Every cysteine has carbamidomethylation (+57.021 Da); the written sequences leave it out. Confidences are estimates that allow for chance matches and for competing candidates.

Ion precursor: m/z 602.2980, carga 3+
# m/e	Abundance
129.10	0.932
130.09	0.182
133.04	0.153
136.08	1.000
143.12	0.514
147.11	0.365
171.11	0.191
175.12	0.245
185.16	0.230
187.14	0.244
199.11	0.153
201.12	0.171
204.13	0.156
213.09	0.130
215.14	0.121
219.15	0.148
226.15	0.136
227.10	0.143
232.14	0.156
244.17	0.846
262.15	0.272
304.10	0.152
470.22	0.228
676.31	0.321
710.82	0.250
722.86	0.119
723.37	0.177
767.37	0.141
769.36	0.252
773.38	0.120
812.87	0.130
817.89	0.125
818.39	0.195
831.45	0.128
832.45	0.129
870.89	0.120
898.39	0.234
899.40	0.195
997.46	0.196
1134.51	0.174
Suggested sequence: GITINTAHVEYQTDSR (prob. 99%)
Formula: C76H121N23O28; Intensity explained: 51%; Cleavages seen: 9 of 15; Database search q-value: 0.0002; Observed mass: 1803.872 Da
Fragment annotation: 136.08 is imm(Y), 143.12 is a2+, 171.11 is b2+, 175.12 is y1+, 187.14 is internal IT-CO, 215.14 is internal IT, 244.17 is a3+, 262.15 is y2+, 710.82 is y12++, 767.37 is y13++, 769.36 is y6+, 817.89 is y14++, 818.39 is y14++ M+1, 898.39 is y7+, 997.46 is y8+, 1134.51 is y9+

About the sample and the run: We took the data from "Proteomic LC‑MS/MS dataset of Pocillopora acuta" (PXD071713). Organism: Pocillopora acuta. Sample details: material: whole larvae (pool of 10); time: stage 4 settler. The protease used was trypsin. Recorded with HCD fragmentation (instrument: Q Exactive HF).